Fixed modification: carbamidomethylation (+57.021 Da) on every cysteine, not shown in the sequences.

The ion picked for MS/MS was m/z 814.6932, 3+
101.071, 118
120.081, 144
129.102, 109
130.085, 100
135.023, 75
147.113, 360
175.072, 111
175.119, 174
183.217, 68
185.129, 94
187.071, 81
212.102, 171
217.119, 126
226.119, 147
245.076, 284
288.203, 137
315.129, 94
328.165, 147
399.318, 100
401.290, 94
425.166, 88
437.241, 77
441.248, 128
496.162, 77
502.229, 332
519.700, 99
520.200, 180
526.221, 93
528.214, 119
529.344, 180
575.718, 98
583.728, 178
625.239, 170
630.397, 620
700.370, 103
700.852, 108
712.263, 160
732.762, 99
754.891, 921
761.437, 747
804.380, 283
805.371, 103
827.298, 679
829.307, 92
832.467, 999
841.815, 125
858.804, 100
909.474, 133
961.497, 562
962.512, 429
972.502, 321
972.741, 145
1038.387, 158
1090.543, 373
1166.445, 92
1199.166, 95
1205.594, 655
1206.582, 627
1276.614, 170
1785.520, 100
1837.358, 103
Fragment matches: 175.119 [y1], 288.203 [y2], 401.290 [y3], 529.344 [y4], 630.397 [y5], 761.437 [y6], 832.467 [y7], 961.497 [y8], 1090.543 [y9], 1205.594 [y10], 1276.614 [y11], 712.263 [b6], 827.298 [b7], 1038.387 [b9], 519.700 [b9^2], 1166.445 [b10], 583.728 [b10^2], 732.762 [b13-NH3^2], 175.072 [a2], 187.071 [internal-AD], 212.102 [internal-PN], 245.076 [internal-DE], 315.129 [internal-QAD], 526.221 [internal-PNQAD], 625.239 [internal-PHM[Oxidation]QD], 101.071 [imm. Q]
Shortlist:
1) DSPHM[Oxidation]QDPNQADEEAMTQIIR (99%)
PTMs: oxidation on M5
Formula: C98H156N30O39S2
Error: -0.4 ppm
Intensity explained: 53%
Taxon: Homo sapiens
Measured neutral mass: 2441.058 Da
Residues whose order the peaks leave open: D1-Q6, P8-N9

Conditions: Sampled organism(s): Homo sapiens. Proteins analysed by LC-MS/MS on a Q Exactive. Sample details: method: Q Exactive, LC-MS/MS. Digestion: trypsin. Fragmentation mode: HCD.